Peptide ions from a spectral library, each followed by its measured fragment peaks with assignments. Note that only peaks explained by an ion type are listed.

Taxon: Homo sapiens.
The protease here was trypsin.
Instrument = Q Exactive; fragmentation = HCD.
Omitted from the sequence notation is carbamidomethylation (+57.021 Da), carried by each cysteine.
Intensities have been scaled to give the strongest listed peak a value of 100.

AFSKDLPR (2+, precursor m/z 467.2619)
120.0808	76	imm F
175.1189	17	y1
191.1178	73	a2
216.1343	14	internal-SK
219.1127	21	b2
255.1450	9	y2-NH3
272.1714	14	y2
314.6925	12	y5 2+
358.2079	30	y6 2+
385.2553	42	y3
431.7422	23	y7 2+
500.2821	62	y4
628.3770	26	y5
715.4080	100	y6
862.4779	6	y7
Probability: 0.99

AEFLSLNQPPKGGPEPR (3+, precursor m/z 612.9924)
102.0553	14	imm E
120.0809	69	imm F
155.0813	10	internal-GP
173.0921	42	a2
173.1285	9	internal-LS-CO
201.0869	67	b2
201.1232	10	internal-LS
233.1647	25	internal-FL-CO
243.1087	16	internal-NQ
261.1590	10	internal-FL
272.1716	43	y2
323.2076	9	internal-PPK
348.1551	27	b3
467.7587	43	y9 2+
523.2758	11	y10-NH3 2+
588.8086	15	y11 2+
645.3523	18	y12 2+
680.3567	10	y13-NH3 2+
688.8661	71	y13 2+
745.4075	28	y14 2+
818.9463	16	y15 2+
820.4223	8	y8-NH3
837.4562	19	y8
934.5090	100	y9
1062.5648	9	y10
1176.6080	10	y11
Probability: 0.99

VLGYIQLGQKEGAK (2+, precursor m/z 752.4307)
129.1022	33	y1-H2O
136.0756	22	imm Y
147.1126	16	y1
185.1649	68	a2
193.0972	9	internal-GY-CO
213.1597	44	b2
221.0923	11	internal-GY
242.1500	16	internal-IQ
270.1812	50	b3
275.1713	20	y3
334.1760	40	internal-LGY
404.2137	14	y4
405.2489	52	a4
433.2445	35	b4
447.2590	11	internal-LGYI
471.2555	9	y9-NH3 2+
532.3089	19	y5
536.3107	17	y10 2+
617.8430	13	y11 2+
646.3522	48	y12 2+
702.8946	27	y13 2+
717.3879	100	y7
830.4716	71	y8
940.5187	17	y9-H2O
941.5044	58	y9-NH3
958.5309	76	y9
1071.6149	66	y10
1234.6781	10	y11
1291.6993	75	y12
Probability: 0.99

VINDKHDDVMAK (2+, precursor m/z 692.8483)
104.0530	12	imm M
129.1022	85	y1-H2O
130.0863	28	y1-NH3
147.1126	61	y1
185.1648	100	a2
200.1391	14	y2-H2O
213.1598	37	b2
218.1497	59	y2
349.1897	24	y3
442.2292	13	b4
448.2587	29	y4
467.1880	11	internal-HDDV
469.2215	22	b8 2+
518.7561	14	b9 2+
563.2838	13	y5
578.2583	16	y10-NH3 2+
586.7708	60	y10 2+
643.3143	24	y11 2+
678.3109	21	y6
683.8436	13	p-H2O 2+
684.3348	13	p-NH3 2+
689.3706	17	b6-H2O
797.3582	11	y7-H2O
815.3701	73	y7
937.4377	25	b8
943.4677	26	y8
1036.5016	23	b9
1058.4907	20	y9
1155.5060	12	y10-NH3
1167.5447	24	b10
1172.5342	61	y10
1238.5822	16	b11
Probability: 0.99